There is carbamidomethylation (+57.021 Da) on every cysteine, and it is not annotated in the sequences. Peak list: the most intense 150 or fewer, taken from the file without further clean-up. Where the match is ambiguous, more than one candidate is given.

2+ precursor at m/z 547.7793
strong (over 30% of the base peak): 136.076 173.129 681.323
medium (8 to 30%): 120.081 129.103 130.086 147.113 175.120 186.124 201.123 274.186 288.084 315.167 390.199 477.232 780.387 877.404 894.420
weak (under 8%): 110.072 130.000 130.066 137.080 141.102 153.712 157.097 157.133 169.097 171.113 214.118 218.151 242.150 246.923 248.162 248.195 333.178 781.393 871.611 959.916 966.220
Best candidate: SLNVGFSGGEK
Estimated confidence: 99%
Calculated mass: 1093.5404 Da
Explained intensity: 71%
Precursor neutral mass: 1093.544 Da
Order not shown by the fragments: S1-L2, G5-F6, G9-E10
Fragment assignments:
y1 147.113
y3 333.178
y4 390.199
y5 477.232
y7 681.323
y8 780.387
b2 201.123
b3 315.167
y1-H2O 129.103
y1-NH3 130.086
y9-NH3 877.404
a2 173.129
internal-VG 157.097
internal-NV-CO 186.124
internal-NV 214.118
imm. F 120.081
y8+i 781.393

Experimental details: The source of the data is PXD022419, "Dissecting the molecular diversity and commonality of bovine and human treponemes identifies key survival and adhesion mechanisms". The sample: organism: Treponema pedis; material: cell pellet. Cleaved with trypsin. Note that the instrument was Q Exactive.